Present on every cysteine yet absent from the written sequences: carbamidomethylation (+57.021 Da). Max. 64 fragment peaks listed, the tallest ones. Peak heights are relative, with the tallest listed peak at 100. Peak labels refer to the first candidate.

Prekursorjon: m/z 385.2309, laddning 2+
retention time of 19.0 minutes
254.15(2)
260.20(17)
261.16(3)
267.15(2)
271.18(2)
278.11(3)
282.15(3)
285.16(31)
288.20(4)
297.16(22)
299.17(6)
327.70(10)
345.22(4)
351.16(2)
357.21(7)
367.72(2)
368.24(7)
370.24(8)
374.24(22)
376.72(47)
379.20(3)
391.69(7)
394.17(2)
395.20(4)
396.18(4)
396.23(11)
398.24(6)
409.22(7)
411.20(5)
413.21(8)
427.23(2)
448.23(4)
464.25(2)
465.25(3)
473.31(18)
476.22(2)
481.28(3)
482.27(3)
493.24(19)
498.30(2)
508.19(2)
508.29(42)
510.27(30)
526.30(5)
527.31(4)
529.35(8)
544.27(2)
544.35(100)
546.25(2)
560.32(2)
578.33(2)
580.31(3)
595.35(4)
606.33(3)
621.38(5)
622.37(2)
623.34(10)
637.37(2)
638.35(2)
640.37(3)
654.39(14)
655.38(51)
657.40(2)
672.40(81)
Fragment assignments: 260.20 -> y2 | 374.24 -> y3 | 473.31 -> y4 | 544.35 -> y5 | 672.40 -> y6 | 297.16 -> b3 | 396.23 -> b4 | 510.27 -> b5 | 357.21 -> y3-NH3 | 527.31 -> y5-NH3 | 655.38 -> y6-NH3 | 379.20 -> b4-NH3 | 493.24 -> b5-NH3 | 606.33 -> b6-NH3 | 482.27 -> a5 | 376.72 -> parent-NH3++ | 285.16 -> internal AVN | 299.17 -> internal QAV | 398.24 -> internal AVNI | 413.21 -> internal QAVN
Best match: PQAVNIK
Reliability: 0.99
Modified residues: none
Precursor mass error: -2.8 ppm
Matched intensity: 70%
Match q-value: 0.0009
Observed mass: 768.447 Da
Specificity: one end was not made by the enzyme
Order not fixed by the main ion series: I6-K7

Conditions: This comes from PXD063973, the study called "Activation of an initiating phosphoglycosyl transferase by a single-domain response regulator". Sample: Myxococcus xanthus DK 1622. The sample: strain: DK1622 background; material: cells. Protein digestion was performed with trypsin. Acquisition: HCD on Orbitrap Exploris 480.